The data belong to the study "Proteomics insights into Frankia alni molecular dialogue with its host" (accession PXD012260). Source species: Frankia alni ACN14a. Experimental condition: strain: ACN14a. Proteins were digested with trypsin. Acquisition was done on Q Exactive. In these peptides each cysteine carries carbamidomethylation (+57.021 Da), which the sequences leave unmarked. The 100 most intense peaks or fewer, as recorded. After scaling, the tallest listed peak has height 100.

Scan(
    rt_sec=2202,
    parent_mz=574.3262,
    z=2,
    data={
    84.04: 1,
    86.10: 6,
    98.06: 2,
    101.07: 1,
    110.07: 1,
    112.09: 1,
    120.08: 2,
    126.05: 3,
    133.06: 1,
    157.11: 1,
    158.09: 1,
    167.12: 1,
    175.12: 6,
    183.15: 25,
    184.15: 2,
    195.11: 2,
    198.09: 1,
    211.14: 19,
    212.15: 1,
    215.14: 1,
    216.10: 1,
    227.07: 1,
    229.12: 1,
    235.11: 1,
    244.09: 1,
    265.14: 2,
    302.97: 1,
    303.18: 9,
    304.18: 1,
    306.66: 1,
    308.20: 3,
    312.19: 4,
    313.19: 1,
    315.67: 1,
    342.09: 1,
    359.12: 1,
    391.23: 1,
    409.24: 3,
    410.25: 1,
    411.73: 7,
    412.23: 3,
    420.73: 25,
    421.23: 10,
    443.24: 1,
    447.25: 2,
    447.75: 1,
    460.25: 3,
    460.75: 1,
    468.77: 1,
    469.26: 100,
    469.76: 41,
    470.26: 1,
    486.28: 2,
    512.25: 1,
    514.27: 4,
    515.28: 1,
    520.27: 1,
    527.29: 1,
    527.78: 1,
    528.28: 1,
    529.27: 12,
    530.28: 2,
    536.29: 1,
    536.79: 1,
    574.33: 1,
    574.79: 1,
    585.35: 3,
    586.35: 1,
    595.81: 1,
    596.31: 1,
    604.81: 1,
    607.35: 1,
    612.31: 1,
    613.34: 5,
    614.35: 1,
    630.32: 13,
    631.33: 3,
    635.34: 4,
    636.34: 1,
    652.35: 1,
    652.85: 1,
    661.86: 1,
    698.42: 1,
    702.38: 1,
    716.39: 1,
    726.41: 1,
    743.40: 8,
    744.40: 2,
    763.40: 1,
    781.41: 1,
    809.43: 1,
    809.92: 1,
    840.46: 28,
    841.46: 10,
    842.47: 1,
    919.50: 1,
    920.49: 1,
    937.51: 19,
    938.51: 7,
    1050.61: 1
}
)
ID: PLPPLTPEQR (99%)
Modifications: none | Formula: C52H86N14O15 | Theoretical neutral mass: 1146.6397 Da | Explained intensity: 89% | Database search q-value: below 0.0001 | Protein match: Integration host factor-like protein (Partial) putative coiled-coil domain (FRAAL5232, Q0RF83) | Residues: 2-11 | Order taken from the database: P1-L2, P7-E8
Identified fragments:
Imm-E-H2O 84.04
Imm-L/I 86.10
Imm-Q 101.07
Imm-R-NH3 112.09
y1-H2O 157.11
y1-NH3 158.09
int PP-CO 167.12
y1 175.12
a2 183.15
a2+i 184.15
int PP 195.11
b2 211.14
b2+i 212.15
int LT 215.14
y2 303.18
y2+i 304.18
y5-H2O^2 306.66
b3 308.20
int PLT 312.19
int PLT+i 313.19
y5^2 315.67
int PPLT 409.24
int PPLT+i 410.25
y7-H2O^2 411.73
y7-H2O^2+i 412.23
y7^2 420.73
y7^2+i 421.23
y8-H2O^2 460.25
y8-H2O^2+i 460.75
y8^2 469.26
y8^2+i 469.76
y8^2+2i 470.26
y4-NH3 512.25
y4 529.27
y4+i 530.28
prec^2 574.33
y5-H2O 612.31
y5 630.32
y5+i 631.33
int PPLTPE 635.34
int PPLTPE+i 636.34
b7-H2O 698.42
y6 743.40
y6+i 744.40
y7 840.46
y7+i 841.46
y7+2i 842.47
y8-H2O 919.50
y8-NH3 920.49
y8 937.51
y8+i 938.51